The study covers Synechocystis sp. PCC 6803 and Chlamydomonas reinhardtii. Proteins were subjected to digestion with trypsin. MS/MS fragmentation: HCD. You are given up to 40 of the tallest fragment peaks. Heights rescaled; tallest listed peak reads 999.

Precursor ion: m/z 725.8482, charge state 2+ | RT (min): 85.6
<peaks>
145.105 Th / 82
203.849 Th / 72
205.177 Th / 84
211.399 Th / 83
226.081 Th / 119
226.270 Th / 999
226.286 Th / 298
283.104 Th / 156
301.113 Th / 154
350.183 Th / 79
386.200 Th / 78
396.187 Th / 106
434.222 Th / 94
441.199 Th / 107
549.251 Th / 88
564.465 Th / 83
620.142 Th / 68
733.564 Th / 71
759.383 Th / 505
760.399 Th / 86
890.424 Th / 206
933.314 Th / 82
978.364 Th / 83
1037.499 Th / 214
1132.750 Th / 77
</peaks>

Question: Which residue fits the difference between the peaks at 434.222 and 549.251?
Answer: Taking the difference yields 115.029, in agreement with aspartate (D), residue mass 115.027.

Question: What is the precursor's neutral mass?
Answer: Neutral mass: 1449.682 Da; formula: (m/z − 1.00728) × 2.

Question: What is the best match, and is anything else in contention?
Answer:
#1 ENGIFMPLDDATK (prob. 0.99)

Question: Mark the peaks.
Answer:
m/z 434.22: y4+
m/z 549.25: y5+
m/z 759.38: y7+
m/z 890.42: y8+
m/z 1037.50: y9+
m/z 301.11: b3+
m/z 226.08: b2-H2O+
m/z 283.10: b3-H2O+
m/z 396.19: b4-H2O+
m/z 441.20: int PLDD

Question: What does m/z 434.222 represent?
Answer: Ion: y4+. m/z: 434.222. Corresponds to the last 4 residues (DATK), charge 1+.

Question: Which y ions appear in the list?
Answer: y4, y5, y7, y8 and y9.

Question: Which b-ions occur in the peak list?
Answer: b3.